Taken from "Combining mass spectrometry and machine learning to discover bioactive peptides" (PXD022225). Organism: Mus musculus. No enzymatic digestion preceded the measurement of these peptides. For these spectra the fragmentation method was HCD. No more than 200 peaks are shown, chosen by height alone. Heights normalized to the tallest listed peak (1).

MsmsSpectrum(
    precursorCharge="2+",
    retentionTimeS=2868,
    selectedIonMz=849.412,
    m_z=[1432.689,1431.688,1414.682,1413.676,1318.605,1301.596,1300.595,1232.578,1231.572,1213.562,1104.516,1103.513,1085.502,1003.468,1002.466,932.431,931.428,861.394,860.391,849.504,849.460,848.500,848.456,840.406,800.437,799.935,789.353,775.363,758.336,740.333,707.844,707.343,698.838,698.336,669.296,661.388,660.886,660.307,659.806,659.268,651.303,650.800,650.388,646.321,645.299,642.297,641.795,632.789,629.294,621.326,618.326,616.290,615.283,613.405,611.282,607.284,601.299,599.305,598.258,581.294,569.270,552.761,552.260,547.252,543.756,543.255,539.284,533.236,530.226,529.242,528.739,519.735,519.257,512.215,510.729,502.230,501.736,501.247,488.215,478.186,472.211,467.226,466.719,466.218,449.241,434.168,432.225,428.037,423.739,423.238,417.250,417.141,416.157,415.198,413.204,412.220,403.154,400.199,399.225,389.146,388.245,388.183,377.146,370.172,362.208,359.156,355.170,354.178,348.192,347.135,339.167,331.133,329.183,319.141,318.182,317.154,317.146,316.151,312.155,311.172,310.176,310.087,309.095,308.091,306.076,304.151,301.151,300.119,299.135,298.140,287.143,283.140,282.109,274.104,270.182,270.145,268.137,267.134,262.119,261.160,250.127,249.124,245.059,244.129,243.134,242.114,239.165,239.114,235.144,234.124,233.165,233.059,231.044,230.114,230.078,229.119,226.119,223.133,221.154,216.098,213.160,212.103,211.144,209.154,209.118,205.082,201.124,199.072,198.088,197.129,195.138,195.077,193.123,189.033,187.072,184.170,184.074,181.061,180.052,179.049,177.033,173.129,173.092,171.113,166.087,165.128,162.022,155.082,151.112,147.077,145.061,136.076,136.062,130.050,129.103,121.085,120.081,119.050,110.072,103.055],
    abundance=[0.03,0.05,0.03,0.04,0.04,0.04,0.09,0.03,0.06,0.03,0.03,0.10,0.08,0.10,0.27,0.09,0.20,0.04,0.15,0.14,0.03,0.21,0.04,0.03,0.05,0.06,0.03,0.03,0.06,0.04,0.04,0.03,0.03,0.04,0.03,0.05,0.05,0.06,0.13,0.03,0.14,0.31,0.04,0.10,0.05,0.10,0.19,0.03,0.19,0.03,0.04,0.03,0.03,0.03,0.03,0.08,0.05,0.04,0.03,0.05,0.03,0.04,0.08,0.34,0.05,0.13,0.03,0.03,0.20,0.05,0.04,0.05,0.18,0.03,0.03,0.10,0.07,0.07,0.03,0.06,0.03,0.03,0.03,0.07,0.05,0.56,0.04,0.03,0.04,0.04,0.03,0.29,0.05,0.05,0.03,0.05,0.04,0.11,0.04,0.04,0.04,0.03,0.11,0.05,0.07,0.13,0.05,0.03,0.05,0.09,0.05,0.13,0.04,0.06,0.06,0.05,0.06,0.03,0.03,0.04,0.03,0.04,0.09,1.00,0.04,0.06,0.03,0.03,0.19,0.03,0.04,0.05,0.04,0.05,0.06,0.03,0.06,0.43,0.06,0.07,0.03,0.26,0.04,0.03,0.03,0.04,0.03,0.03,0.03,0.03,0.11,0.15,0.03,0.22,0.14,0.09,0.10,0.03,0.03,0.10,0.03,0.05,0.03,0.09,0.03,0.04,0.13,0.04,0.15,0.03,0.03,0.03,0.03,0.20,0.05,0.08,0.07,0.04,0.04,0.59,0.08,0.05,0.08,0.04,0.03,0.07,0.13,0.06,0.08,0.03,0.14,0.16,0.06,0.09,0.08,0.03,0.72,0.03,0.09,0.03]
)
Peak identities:
- y2 +FT, 267.134
- b3 +YVH, 400.199
- b4 +T, 501.247
- b6 +GS, 645.299
- b8 +SG, 789.353
- b9 +A, 860.391
- b10 +A, 931.428
- b10 2+, 466.218
- b11 +A, 1002.466
- b11 2+, 501.736
- b12 +T, 1103.513
- b12 2+, 552.260
- b13 +Q, 1231.572
- b13 2+, 616.290
- b14 +S, 1318.605
- b14 2+, 659.806
- b15 +L, 1431.688
- y2-H2O, 249.124
- y3-H2O, 362.208
- y4-H2O, 449.241
- b12-H2O, 1085.502
- b12-H2O 2+, 543.255
- b13-H2O, 1213.562
- b13-H2O 2+, 607.284
- b14-H2O, 1300.595
- b14-H2O 2+, 650.800
- b15-H2O, 1413.676
- b15-H2O 2+, 707.343
- a2, 235.144
- p-H2O 2+, 840.406
- int. SGA-H2O, 198.088
- int. SGA, 216.098
- int. AAT-H2O, 226.119
- int. AAT, 244.129
- int. ATQ-H2O, 283.140
- int. TQS-H2O, 299.135
- int. ATQ, 301.151
- int. QSL-H2O, 311.172
- int. TQS, 317.146
- int. QSL, 329.183
- int. SLF, 348.192
- int. ATQS, 388.183
- immonium H, 110.072
- immonium F, 120.081
- immonium Y, 136.076
- immonium F M+1, 121.085
- y2-H2O M+1, 250.127
- y2 M+1, 268.137
- b10 2+ M+1, 466.719
- b12-H2O 2+ M+1, 543.756
- b12 2+ M+1, 552.761
- b14-H2O 2+ M+1, 651.303
- b14 2+ M+1, 660.307
- b15-H2O 2+ M+1, 707.844
- b9 M+1, 861.394
- b10 M+1, 932.431
- b11 M+1, 1003.468
- b12 M+1, 1104.516
- b13 M+1, 1232.578
- b14-H2O M+1, 1301.596
- b15-H2O M+1, 1414.682
- b15 M+1, 1432.689
Sequences that fit: {"YVHTGSSGAAATQSLFT": "near certain, 99%"}
PTMs: none | Chemical formula: C74H112N20O26 | Source protein: Fructose-bisphosphate aldolase B (Aldob, Q91Y97) | Location: 343-359 | Organism: Mus musculus | Observed mass: 1696.809 Da